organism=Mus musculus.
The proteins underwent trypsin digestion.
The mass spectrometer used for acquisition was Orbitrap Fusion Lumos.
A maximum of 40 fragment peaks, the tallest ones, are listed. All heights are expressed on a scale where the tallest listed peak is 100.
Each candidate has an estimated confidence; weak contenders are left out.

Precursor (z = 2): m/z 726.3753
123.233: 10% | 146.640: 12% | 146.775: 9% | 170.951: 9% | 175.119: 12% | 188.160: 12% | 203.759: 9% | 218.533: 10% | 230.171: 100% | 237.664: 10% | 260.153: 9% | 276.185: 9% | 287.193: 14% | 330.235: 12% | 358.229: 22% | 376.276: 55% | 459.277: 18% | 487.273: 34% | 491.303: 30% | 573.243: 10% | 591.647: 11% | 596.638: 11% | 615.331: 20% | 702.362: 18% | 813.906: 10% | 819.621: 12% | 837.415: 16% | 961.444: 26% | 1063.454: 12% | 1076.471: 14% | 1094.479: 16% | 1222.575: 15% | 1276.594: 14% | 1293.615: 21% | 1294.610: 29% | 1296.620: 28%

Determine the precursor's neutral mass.
1450.736 Da, where the mass equals 2 times (m/z − 1.00728).

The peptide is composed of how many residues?
The peptide has 10 residues.

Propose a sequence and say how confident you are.
[+229.1629]-GAEQSGSDDK[+229.1629] - 99%

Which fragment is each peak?
mz,ion
230.171,cleaved tag
287.193,b1
330.235,a2
358.229,b2
376.276,y1
459.277,a3
487.273,b3
491.303,y2
615.331,b4
702.362,b5
837.415,y6
961.444,b8
1076.471,b9

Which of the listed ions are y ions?
y1, y2 and y6.